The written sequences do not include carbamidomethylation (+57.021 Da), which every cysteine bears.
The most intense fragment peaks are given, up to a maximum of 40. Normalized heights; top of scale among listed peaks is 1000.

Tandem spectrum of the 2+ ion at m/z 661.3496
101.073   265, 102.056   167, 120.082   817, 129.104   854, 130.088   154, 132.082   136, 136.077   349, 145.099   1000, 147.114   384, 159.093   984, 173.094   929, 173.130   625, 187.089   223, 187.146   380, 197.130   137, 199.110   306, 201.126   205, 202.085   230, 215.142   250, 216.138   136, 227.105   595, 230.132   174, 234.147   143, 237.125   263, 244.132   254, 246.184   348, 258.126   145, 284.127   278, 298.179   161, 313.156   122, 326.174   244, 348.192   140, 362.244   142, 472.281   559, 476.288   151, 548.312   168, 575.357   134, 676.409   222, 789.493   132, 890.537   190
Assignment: none found
Neutral mass: 1320.685 Da

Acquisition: The sample was prepared from Borreliella burgdorferi. Cultured spirochetes; membrane proteins enriched by surface biotinylation, total proteome fractionated by high pH reversed-phase chromatography; tryptic digests analysed by LC-MS/MS (Q Exactive and other instruments). The sample: strain: B31; time: stationary phase; method: Q Exactive.